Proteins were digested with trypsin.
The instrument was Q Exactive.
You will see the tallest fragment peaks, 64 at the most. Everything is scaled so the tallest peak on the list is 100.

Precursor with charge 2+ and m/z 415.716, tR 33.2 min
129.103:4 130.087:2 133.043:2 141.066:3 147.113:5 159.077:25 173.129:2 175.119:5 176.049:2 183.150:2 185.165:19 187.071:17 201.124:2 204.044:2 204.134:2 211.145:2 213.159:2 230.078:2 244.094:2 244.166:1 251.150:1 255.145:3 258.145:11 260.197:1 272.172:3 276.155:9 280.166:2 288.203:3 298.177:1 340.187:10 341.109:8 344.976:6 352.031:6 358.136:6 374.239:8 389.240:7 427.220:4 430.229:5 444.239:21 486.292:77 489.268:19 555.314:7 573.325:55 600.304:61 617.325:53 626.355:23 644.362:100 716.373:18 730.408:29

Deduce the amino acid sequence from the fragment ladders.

Precursor m/z = 415.716, charge = 2+, neutral mass = 829.417 Da.

The y-ion series, read from the C-terminus, with a start of 19.018 (water plus a proton):
y1 147.113: +128.095 = K
y2 276.155: +129.042 = E
y3 389.240: +113.085 = L/I
y4 486.292: +97.052 = P
y5 573.325: +87.033 = S
y6 644.362: +71.037 = A
From the last y ion to the intact peptide (MH+): 186.06 = tentatively W, or A + D, or E + G, order unknown

Together the steps give <186.06>ASPLEK, with each open stretch written as its mass. L is written for L/I.

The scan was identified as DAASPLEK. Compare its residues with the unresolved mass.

Gap 186.06 -> DA (186.064)
Its calculated mass is 829.418 Da, and the precursor gives 829.417.

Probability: 99%
Fragment matches: y6 = 644.362; y4 = 486.292; y5 = 573.325; a2 = 159.077; y6-H2O = 626.355; b2 = 187.071; y2-H2O = 258.145; internal-PLE = 340.187; y2 = 276.155; y5-H2O = 555.314; y3 = 389.240; y1 = 147.113; internal-SPLE = 427.220; y1-H2O = 129.103; internal-SPL-H2O = 280.166; internal-PL-CO = 183.150; internal-PL = 211.145; y1-NH3 = 130.087; internal-SPL = 298.177